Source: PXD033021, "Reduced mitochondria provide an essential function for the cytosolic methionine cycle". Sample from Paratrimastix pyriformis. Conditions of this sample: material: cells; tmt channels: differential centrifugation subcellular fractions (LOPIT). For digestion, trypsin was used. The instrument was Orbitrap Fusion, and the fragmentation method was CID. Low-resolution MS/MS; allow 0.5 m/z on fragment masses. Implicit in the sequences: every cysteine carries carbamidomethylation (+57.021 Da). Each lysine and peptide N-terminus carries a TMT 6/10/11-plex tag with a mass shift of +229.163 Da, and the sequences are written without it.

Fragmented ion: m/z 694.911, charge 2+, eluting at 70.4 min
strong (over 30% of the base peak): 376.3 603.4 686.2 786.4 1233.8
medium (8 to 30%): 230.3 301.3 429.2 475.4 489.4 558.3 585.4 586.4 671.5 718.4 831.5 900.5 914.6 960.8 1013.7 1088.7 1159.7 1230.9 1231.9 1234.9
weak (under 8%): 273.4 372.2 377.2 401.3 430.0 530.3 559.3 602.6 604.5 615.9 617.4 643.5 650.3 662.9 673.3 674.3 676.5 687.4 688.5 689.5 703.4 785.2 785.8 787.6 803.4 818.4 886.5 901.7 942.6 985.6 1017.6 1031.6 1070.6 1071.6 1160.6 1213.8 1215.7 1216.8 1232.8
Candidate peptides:
1) AQELDQVK (99%)
PTMs: only the fixed ones
Elemental formula: C55[13C]8H107N13[15N]2O19
Calculated mass: 1387.8077 Da
Share of listed intensity explained: 70%
Bonds covered: 7 of 7
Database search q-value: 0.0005
Measured neutral mass: 1387.807 Da
Stretches of unproven order: none
Labelled peaks:
m/z 376.3: y1
m/z 475.4: y2
m/z 603.4: y3
m/z 718.4: y4
m/z 831.5: y5
m/z 960.8: y6
m/z 1088.7: y7
m/z 301.3: b1
m/z 429.2: b2
m/z 558.3: b3
m/z 671.5: b4
m/z 786.4: b5
m/z 914.6: b6
m/z 1013.7: b7
m/z 585.4: y3-H2O
m/z 586.4: y3-NH3
m/z 942.6: y6-H2O
m/z 1070.6: y7-H2O
m/z 1071.6: y7-NH3
m/z 273.4: a1
m/z 401.3: a2
m/z 530.3: a3
m/z 886.5: a6
m/z 985.6: a7
m/z 686.2: precursor-H2O++
m/z 377.2: y1 M+1
m/z 559.3: b3 M+1
m/z 604.5: y3 M+1
m/z 787.6: b5 M+1